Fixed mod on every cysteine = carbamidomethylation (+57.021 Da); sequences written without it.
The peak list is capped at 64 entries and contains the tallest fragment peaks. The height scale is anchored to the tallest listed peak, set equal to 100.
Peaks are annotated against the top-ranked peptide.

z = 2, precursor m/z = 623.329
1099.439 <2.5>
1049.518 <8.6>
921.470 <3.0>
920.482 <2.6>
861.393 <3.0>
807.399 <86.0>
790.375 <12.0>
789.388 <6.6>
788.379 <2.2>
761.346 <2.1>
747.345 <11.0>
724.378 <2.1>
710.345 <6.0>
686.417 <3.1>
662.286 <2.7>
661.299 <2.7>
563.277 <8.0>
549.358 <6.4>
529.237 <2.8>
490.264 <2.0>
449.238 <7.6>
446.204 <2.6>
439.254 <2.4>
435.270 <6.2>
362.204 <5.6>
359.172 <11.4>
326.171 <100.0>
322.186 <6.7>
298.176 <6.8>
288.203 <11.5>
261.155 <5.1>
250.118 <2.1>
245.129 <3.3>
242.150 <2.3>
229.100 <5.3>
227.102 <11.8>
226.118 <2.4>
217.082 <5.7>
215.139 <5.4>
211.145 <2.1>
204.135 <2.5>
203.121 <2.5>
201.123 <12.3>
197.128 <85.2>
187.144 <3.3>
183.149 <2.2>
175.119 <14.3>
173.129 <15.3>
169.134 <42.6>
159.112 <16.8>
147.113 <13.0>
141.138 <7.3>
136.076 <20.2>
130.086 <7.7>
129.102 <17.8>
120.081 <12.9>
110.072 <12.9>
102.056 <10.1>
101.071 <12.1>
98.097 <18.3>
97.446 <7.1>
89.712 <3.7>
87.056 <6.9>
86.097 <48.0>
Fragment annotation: 147.113 is y1 +K, 261.155 is y2 +N, 362.204 is y3 +T, 449.238 is y4 +S, 563.277 is y5 +N, 710.345 is y6 +F, 807.399 is y7 +P, 920.482 is y8 +I, 1049.518 is y9 +E, 197.128 is b2 +(+26.02)-VA, 326.171 is b3 +E, 439.254 is b4 +I, 129.102 is y1-H2O, 130.086 is y1-NH3, 789.388 is y7-H2O, 790.375 is y7-NH3, 98.097 is a1, 169.134 is a2, 298.176 is a3, 183.149 is IP-CO internal, 211.145 is IP internal, 245.129 is PF internal, 359.172 is PFN internal, 446.204 is PFNS internal, 86.097 is imm(L/I), 87.056 is imm(N), 102.056 is imm(E), 120.081 is imm(F)
Rank 1: (+26.02)-VAEIPFNSTNK, probability 0.85; alternatively something else, probability 0.15
Calculated monoisotopic mass: 1244.6401 Da
Bonds covered: 9 of 10

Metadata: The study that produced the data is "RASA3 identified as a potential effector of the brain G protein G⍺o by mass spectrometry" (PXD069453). This sample is of Mus musculus origin. Recorded for this sample: material: whole brain lysate immunoprecipitate; treatment: anti-Gαo IP, GTPγS; dose: 100 µM nucleotide; extract: gel plug in-gel tryptic digest. Digested with trypsin. Instrument used: Q Exactive Plus. Fragmentation used: HCD.